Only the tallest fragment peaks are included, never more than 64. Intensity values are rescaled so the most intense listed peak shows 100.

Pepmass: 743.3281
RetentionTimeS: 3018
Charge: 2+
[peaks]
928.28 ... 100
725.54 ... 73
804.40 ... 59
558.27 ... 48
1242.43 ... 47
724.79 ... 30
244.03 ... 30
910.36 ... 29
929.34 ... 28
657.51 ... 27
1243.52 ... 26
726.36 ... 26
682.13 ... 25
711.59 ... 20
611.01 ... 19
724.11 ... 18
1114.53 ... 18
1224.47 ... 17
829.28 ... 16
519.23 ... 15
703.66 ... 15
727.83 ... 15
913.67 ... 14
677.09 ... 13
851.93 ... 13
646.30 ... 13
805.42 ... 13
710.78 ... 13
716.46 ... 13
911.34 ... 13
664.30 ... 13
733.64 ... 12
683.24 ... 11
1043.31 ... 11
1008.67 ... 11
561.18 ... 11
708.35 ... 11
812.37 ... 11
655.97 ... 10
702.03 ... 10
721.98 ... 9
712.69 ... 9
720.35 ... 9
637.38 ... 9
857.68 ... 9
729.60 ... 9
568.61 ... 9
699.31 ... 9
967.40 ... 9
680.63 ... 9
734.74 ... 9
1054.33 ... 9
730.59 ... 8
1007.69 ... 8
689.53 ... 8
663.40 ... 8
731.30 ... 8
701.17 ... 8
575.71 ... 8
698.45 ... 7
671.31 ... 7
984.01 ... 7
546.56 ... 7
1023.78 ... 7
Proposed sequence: SQSESYFVDAQPQ
Confidence: 99%
Other candidates: none in contention
Chemical formula: C64H92N16O25
Calculated mass: 1484.6420 Da
Mass error: -0.2 ppm
Explained intensity: 50%
Cleavages seen: 8 of 12
Neutral mass: 1484.642 Da
Peptide ends: one end was not made by the enzyme
Marked peaks:
b8	928.28
y7	804.40
y5	558.27
b11	1242.43
y2	244.03
b8-H2O	910.36
b8 isotope	929.34
y6	657.51
b11 isotope	1243.52
b6	682.13
b10	1114.53
b11-H2O	1224.47
b7	829.28
b5	519.23
y7 isotope	805.42
b6-H2O	664.30
b6 isotope	683.24
b9	1043.31
b7-NH3	812.37
y8	967.40
y9	1054.33

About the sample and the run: Protease for the digest: trypsin. Fragmentation by CID; spectra measured on LTQ Orbitrap Velos. Fragment masses are of low resolution, good to about 0.5 m/z.